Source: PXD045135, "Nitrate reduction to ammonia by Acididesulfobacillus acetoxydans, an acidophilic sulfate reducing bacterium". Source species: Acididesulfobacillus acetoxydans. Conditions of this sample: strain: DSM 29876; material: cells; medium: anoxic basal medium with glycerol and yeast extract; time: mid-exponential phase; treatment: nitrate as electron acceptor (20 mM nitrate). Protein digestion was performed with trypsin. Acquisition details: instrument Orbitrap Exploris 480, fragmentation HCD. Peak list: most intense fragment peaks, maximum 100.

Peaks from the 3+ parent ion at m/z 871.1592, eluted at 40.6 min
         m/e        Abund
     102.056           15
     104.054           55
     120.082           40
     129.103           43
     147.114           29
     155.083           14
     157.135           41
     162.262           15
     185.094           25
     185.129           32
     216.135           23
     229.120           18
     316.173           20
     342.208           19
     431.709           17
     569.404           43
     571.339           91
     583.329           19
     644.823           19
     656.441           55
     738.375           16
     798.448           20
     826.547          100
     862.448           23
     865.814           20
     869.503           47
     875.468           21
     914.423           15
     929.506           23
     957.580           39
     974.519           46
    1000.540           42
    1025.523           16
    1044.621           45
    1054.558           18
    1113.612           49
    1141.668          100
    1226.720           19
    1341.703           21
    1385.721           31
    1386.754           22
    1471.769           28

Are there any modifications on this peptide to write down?
No reportable modification.

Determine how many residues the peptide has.
Residue count: 24.

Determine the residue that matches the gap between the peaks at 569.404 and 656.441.
Between the peaks lies a gap of 87.037, matching serine (S), for which the residue mass is 87.032.

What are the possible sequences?
ALMSKPQLMLLDEPSMGLSPLLVK
Match confidence: good

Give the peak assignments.
y1	147.114
y5	569.404
y6	656.441
y8	826.547
y9	957.580
y10	1044.621
y11	1141.668
y11²⁺	571.339
y13	1385.721
b2	185.129
b3	316.173
b8	869.503
b9	1000.540
b10	1113.612
b11	1226.720
b12	1341.703
y1-H2O	129.103
a2	157.135
int. PS	185.094
int. SK	216.135
int. LD	229.120
int. PQLML	583.329
imm. E	102.056
imm. M	104.054

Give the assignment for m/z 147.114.
The signal at m/z 147.114 is annotated y1: the last residue (K), charge 1+.

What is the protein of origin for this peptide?
ABC transporter (DEACI_0431, A0A8S0WE29), residues 148 to 171.

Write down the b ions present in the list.
b2, b3, b8, b9, b10, b11 and b12.

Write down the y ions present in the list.
y1, y5, y6, y8, y9, y10, y11 and y13.